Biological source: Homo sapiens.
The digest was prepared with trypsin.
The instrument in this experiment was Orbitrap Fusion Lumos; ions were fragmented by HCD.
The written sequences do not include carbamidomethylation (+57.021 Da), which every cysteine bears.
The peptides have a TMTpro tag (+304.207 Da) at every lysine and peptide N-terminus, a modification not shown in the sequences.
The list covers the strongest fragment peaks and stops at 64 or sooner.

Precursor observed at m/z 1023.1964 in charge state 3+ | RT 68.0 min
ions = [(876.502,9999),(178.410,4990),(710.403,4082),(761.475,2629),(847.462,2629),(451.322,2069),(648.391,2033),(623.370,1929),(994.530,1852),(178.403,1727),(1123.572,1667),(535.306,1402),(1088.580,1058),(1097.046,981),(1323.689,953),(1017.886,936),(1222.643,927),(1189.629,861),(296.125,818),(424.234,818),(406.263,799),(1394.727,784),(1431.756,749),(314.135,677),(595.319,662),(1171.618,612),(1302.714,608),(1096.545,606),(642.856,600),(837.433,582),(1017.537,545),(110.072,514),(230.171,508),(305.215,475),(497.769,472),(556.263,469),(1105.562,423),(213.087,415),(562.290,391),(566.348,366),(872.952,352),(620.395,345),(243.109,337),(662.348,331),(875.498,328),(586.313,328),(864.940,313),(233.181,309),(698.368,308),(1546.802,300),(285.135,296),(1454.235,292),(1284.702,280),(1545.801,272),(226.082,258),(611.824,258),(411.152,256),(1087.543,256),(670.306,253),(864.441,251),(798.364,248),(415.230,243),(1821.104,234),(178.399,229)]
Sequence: TEILDPDTLENQATVEFHSGDK
Confidence: secure, 99%
Other candidates: nothing close
Bonds covered: 20 of 21; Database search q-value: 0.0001; Protein match: PHD finger protein 3 (PHF3, Q92576); Location: 777-798; Protein's organism: Homo sapiens; Observed mass: 3066.567 Da
Ions assigned: 451.322 = y1 | 566.348 = y2 | 623.370 = y3 | 710.403 = y4 | 847.462 = y5 | 424.234 = y5^2 | 994.530 = y6 | 497.769 = y6^2 | 1123.572 = y7 | 562.290 = y7^2 | 1222.643 = y8 | 611.824 = y8^2 | 1323.689 = y9 | 662.348 = y9^2 | 1394.727 = y10 | 1096.545 = y17^2 | 406.263 = b1 | 535.306 = b2 | 648.391 = b3 | 761.475 = b4 | 876.502 = b5 | 1088.580 = b7 | 1189.629 = b8 | 1302.714 = b9 | 1431.756 = b10 | 1545.801 = b11 | 415.230 = y5-H2O^2 | 1105.562 = y7-H2O | 1087.543 = y17-H2O^2 | 1171.618 = b8-H2O | 1284.702 = b9-H2O | 620.395 = a3 | 213.087 = internal DP | 243.109 = internal NQ | 285.135 = internal FH | 296.125 = internal PDT-H2O | 314.135 = internal PDT | 556.263 = internal PDTLE | 670.306 = internal PDTLEN | 110.072 = Imm-H | 305.215 = tag ion | 1097.046 = y17^2 isotope | 1546.802 = b11 isotope